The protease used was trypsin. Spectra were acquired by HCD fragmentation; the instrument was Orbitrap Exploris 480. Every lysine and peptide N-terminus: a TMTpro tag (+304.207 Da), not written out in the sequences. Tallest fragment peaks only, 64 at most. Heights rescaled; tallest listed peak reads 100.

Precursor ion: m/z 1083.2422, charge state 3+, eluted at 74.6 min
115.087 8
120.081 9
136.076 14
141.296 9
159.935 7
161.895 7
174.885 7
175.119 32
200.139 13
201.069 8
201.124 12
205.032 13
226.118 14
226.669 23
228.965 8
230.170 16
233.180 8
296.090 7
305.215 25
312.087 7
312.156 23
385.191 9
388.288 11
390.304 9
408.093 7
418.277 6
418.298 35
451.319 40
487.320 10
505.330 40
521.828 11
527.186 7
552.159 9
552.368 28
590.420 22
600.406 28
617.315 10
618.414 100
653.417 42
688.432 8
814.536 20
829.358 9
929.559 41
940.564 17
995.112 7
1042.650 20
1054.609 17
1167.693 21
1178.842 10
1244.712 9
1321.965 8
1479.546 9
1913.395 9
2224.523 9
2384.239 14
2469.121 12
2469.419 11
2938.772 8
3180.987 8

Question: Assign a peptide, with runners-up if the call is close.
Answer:
1) ISIPVDISDSDM(ox)M(ox)LNIINSSITTK (prob. 0.99)

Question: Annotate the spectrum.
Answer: 451.32 [y1] | 552.37 [y2] | 653.42 [y3] | 940.56 [y6] | 1054.61 [y7] | 1167.69 [y8] | 418.30 [b1] | 505.33 [b2] | 618.41 [b3] | 814.54 [b5] | 929.56 [b6] | 1042.65 [b7] | 1244.71 [b9] | 487.32 [b2-18] | 600.41 [b3-18] | 390.30 [a1] | 590.42 [a3] | 201.12 [int(SI)] | 312.16 [int(PVD)] | 305.22 [cleaved tag]